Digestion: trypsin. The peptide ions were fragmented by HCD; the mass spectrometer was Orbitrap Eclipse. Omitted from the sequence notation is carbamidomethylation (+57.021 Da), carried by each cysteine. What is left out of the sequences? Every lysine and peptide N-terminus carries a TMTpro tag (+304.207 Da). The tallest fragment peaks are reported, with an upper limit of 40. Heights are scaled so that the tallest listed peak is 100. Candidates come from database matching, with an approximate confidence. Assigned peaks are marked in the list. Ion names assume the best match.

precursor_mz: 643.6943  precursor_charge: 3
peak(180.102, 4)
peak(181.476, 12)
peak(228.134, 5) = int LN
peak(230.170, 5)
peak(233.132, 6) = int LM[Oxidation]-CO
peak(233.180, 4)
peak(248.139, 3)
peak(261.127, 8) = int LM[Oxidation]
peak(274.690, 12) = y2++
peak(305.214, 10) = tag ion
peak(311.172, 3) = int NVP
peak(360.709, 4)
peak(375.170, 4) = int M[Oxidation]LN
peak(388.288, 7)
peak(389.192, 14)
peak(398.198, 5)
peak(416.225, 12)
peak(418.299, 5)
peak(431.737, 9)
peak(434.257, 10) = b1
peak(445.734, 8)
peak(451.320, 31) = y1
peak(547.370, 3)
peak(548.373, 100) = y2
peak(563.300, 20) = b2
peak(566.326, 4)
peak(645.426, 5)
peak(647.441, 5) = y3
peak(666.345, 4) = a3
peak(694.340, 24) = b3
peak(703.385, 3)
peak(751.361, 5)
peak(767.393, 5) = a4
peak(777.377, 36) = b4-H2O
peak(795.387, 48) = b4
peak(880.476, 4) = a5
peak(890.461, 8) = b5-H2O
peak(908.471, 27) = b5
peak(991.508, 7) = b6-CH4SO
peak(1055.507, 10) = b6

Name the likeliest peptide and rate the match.
EEMTLM[Oxidation]LNVPK (confidence 0.99)

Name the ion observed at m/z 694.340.
m/z 694.340 represents b3, namely the first 3 residues (EEM), charge 1+.

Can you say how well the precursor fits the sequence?
The expected m/z is 643.6942, making the error +0.1 ppm.

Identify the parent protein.
Unconventional myosin-Va (Myo5a, Q99104, Mus musculus), residues 1097 to 1107.

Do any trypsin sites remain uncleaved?
No.